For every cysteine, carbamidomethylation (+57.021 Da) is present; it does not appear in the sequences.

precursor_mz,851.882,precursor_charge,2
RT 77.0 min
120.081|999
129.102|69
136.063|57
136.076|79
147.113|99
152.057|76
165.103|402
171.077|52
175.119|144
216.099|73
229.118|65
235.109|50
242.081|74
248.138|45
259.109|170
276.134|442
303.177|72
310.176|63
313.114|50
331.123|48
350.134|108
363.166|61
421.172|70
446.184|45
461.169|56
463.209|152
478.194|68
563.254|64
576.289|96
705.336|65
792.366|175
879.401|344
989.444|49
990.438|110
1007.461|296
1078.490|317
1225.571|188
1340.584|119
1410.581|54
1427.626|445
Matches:
1. FQSDFAQSSEICQR | 99%
Modifications: only the fixed ones; Molecular formula: C71H107N21O26S; Theoretical neutral mass: 1701.7417 Da; Intensity explained: 80%; Taxon: Caenorhabditis elegans; Observed mass: 1701.749 Da; Residues the ladder does not order: F1-Q2
What each peak is:
* 120.08 = imm F
* 175.12 = y1
* 216.10 = QS internal
* 248.14 = a2
* 259.11 = b2-NH3
* 276.13 = b2
* 303.18 = y2
* 313.11 = QSD-H2O internal
* 331.12 = QSD internal
* 350.13 = SDF internal
* 363.17 = b3
* 421.17 = SDFA internal
* 446.18 = y3-NH3
* 461.17 = b4-NH3
* 463.21 = y3
* 478.19 = b4
* 576.29 = y4
* 705.34 = y5
* 792.37 = y6
* 879.40 = y7
* 989.44 = y8-H2O
* 990.44 = y8-NH3
* 1007.46 = y8
* 1078.49 = y9
* 1225.57 = y10
* 1340.58 = y11
* 1427.63 = y12

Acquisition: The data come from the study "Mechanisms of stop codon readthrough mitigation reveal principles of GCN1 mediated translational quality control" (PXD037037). Species listed for the study: Caenorhabditis elegans and Homo sapiens. Cleavage enzyme: trypsin. Instrument = Q Exactive HF; fragmentation = HCD.